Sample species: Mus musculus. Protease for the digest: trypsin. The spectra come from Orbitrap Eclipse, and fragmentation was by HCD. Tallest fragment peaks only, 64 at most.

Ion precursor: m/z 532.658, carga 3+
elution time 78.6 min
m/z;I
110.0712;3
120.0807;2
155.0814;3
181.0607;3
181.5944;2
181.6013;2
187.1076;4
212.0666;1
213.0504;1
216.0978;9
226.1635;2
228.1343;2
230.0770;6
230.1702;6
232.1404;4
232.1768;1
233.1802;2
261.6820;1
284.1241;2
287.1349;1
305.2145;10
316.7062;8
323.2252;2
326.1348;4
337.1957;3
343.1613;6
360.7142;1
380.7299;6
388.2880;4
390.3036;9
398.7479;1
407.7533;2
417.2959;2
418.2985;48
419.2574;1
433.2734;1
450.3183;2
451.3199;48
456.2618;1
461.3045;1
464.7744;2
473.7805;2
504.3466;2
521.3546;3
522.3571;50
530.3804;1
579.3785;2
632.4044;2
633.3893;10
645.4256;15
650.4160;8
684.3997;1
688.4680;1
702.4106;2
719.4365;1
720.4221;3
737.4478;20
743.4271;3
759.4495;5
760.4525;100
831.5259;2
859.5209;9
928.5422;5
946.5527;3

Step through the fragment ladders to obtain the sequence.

Precursor at m/z 532.658 and 3+, hence neutral mass 1594.952 Da.

y series read C-terminus first; origin at water plus a proton (19.018):
y1 451.3199: +432.3021 = K(+304.21)
y2 522.3571: +71.0372 = A
y3 650.4160: +128.0589 = Q
y4 737.4478: +87.0318 = S
From the final y ion to the full peptide (MH+): 858.51 = an unread stretch

Beginning at a proton (1.007), read the b ions from the N-terminus:
b1 418.2985: +417.2912 = L/I with the terminal +304.21
b3 645.4256: +227.1271 = a mass that would fit A + R, or L/I + N, or Q + V
b4 760.4525: +115.0269 = D
b5 859.5209: +99.0684 = V
b6 946.5527: +87.0318 = S
Final b -> MH+ less water: 631.40 = an unread stretch

That gives (+304.21)-L[gap 227.1271]DVSQAK(+304.21); these steps do not settle the rest. Leu and Ile weigh the same, so both are written L.

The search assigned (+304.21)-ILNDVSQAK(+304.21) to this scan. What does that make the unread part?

The gap of 227.1271 is LN, calculated 227.127.
Its calculated mass is 1594.954 Da, and the precursor gives 1594.952.

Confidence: 99%
Explained peaks: 451.3199 is y1 | 226.1635 is y1^2 | 522.3571 is y2 | 261.6820 is y2^2 | 650.4160 is y3 | 737.4478 is y4 | 418.2985 is b1 | 645.4256 is b3 | 760.4525 is b4 | 859.5209 is b5 | 946.5527 is b6 | 504.3466 is y2-H2O | 632.4044 is y3-H2O | 633.3893 is y3-NH3 | 719.4365 is y4-H2O | 720.4221 is y4-NH3 | 360.7142 is y4-NH3^2 | 743.4271 is b4-NH3 | 928.5422 is b6-H2O | 390.3036 is a1 | 831.5259 is a5 | 187.1076 is int(VS) | 216.0978 is int(SQ) | 228.1343 is int(LN) | 230.0770 is int(ND) | 287.1349 is int(SQA) | 343.1613 is int(LND) | 305.2145 is intact tag